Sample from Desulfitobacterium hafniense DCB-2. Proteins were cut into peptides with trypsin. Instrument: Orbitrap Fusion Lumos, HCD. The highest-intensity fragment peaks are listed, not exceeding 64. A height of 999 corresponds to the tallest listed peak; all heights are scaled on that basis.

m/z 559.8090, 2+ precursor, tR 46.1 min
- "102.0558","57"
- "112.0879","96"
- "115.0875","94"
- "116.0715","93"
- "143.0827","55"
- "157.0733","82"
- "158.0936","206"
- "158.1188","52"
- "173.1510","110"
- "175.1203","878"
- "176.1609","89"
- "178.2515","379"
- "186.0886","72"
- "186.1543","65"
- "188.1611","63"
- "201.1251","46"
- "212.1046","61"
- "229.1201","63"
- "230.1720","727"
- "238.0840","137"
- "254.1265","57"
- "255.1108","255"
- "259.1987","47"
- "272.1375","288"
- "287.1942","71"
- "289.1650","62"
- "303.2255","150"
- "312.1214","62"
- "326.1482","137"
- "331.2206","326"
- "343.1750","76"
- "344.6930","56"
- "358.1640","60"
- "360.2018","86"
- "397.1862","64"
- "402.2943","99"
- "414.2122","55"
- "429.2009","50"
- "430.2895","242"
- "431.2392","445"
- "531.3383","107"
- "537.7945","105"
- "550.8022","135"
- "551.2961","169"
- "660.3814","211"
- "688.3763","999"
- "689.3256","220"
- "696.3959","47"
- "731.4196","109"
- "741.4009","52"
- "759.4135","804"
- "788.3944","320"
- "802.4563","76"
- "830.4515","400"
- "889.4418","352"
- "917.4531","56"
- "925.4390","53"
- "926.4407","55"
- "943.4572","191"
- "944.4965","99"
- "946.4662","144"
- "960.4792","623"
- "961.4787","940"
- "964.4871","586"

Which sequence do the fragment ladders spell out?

The neutral mass of the precursor (m/z 559.8090, 2+) is 1117.603 Da.

y ions: C-terminus first, starting mass water plus a proton (19.018):
y1 175.1203: +156.1025 = R
y2 289.1650: +114.0447 = N
y3 360.2018: +71.0368 = A
y4 431.2392: +71.0374 = A
y6 689.3256: +258.0864 = a gap consistent with E + E
y7 788.3944: +99.0688 = V
What remains between the final y ion and the whole peptide (MH+)? 330.22 = T with the terminal +229.16

From a start of one proton (1.007), the b ions read from the N-terminal end:
b1 331.2206: +330.2133 = T with the terminal +229.16
b2 430.2895: +99.0689 = V
b4 688.3763: +258.0868 = a gap consistent with E + E
b5 759.4135: +71.0372 = A
b6 830.4515: +71.0380 = A
b7 944.4965: +114.0450 = N
Subtract the last b ion from the whole peptide (MH+, less water): 156.10 = R

That gives [+229.1629]-TV[gap 258.0868]AANR; these steps do not settle the rest.

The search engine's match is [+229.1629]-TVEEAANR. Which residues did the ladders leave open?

EE accounts for the 258.0868 gap (calc. 258.085).
The peptide's calculated mass is 1117.593 Da.

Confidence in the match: almost certain
Labelled peaks: 102.06 imm(E), 112.09 imm(R-NH3), 115.09 int(AA-CO), 143.08 int(AA), 158.09 y1-NH3, 175.12 y1, 186.09 int(AN), 201.13 int(VE-CO), 229.12 int(VE), 230.17 whole tag, 272.14 y2-NH3, 289.17 y2, 303.23 a1, 331.22 b1, 343.18 y3-NH3, 358.16 int(VEE), 360.20 y3, 402.29 a2, 414.21 y4-NH3, 429.20 int(VEEA), 430.29 b2, 431.24 y4, 531.34 a3, 550.80 p-H2O^2, 551.30 p-NH3^2, 660.38 a4, 688.38 b4, 689.33 y6, 731.42 a5, 741.40 b5-H2O, 759.41 b5, 788.39 y7, 802.46 a6, 830.45 b6, 944.50 b7